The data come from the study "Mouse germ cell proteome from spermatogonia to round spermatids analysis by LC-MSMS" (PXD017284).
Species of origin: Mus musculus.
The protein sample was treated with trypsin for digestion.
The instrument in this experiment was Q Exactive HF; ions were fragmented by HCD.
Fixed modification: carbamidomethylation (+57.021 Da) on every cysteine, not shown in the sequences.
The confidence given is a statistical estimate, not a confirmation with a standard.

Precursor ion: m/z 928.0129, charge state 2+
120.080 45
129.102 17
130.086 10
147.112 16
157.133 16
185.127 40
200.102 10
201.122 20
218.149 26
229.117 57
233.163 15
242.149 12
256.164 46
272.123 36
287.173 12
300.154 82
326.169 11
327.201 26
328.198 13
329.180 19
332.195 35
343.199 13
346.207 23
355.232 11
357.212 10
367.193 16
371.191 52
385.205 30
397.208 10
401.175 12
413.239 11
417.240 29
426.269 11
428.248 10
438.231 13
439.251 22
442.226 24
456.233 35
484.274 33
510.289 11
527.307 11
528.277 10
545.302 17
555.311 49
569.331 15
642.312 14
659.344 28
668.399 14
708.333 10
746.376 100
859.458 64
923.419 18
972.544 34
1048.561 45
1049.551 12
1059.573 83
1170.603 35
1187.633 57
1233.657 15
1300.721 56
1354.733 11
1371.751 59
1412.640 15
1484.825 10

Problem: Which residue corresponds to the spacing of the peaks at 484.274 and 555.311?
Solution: The separation is 71.037, consistent with alanine (A) at residue mass 71.037.

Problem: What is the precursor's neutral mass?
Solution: In daltons, 1854.011, from (m/z − 1.00728) × 2.

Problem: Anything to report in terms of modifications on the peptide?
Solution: No modification to report.

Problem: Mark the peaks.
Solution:
147.112,y1
218.149,y2
346.207,y3
417.240,y4
545.302,y5
659.344,y6
746.376,y7
859.458,y8
972.544,y9
1059.573,y10
1187.633,y11
1300.721,y12
1371.751,y13
1484.825,y14
229.117,b2
300.154,b3
371.191,b4
484.274,b5
555.311,b6
668.399,b7
129.102,y1-H2O
130.086,y1-NH3
328.198,y3-H2O
329.180,y3-NH3
528.277,y5-NH3
642.312,y6-NH3
1170.603,y11-NH3
1354.733,y13-NH3
201.122,a2
343.199,a4
157.133,internal AL-CO
185.127,internal AL
200.102,internal QA
242.149,internal LQ
256.164,internal AAL
272.123,internal EAA
327.201,internal AALA
385.205,internal EAAL
401.175,internal SNQA
426.269,internal LALQ
428.248,internal LISN

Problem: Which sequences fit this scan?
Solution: VEAALALQSLISNQAQAK
Posterior probability: 0.99

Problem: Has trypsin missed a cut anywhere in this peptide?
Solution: No missed cleavages.